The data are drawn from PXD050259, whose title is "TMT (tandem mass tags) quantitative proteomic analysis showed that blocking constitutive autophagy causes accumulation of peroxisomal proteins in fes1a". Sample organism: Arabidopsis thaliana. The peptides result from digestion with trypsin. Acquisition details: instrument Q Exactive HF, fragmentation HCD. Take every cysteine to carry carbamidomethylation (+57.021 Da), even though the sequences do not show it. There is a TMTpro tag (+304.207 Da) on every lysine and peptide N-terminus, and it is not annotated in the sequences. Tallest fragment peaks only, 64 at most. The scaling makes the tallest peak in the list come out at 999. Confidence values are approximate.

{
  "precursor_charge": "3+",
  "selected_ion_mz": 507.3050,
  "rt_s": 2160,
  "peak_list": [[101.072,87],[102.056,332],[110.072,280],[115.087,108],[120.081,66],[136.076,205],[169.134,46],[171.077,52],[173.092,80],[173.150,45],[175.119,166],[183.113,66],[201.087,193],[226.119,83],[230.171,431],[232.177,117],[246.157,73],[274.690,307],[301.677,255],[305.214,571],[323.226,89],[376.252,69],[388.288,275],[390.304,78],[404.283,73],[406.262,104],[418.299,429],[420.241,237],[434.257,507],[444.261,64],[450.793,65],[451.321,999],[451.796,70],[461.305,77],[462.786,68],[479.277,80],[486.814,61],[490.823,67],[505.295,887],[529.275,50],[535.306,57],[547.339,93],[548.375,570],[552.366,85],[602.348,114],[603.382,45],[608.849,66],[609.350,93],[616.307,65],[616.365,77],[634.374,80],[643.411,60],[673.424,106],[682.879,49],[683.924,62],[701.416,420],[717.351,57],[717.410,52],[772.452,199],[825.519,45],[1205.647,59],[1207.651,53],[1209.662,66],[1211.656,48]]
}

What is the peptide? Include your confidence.
#1 EAPVAEAPK, 99%

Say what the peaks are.
immonium E 102.056; y2^2 274.690; tag ion 305.214; a1 406.262; b1 434.257; y1 451.321; b2 505.295; y2 548.375; b3 602.348; a4 673.424; b4 701.416; b5 772.452

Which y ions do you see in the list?
y1 and y2.

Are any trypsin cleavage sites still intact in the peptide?
Missed sites: 0.

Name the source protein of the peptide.
Probable elongation factor 1-gamma 1 (At1g09640, O04487), residues 234 to 242.

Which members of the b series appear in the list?
b1, b2, b3, b4 and b5.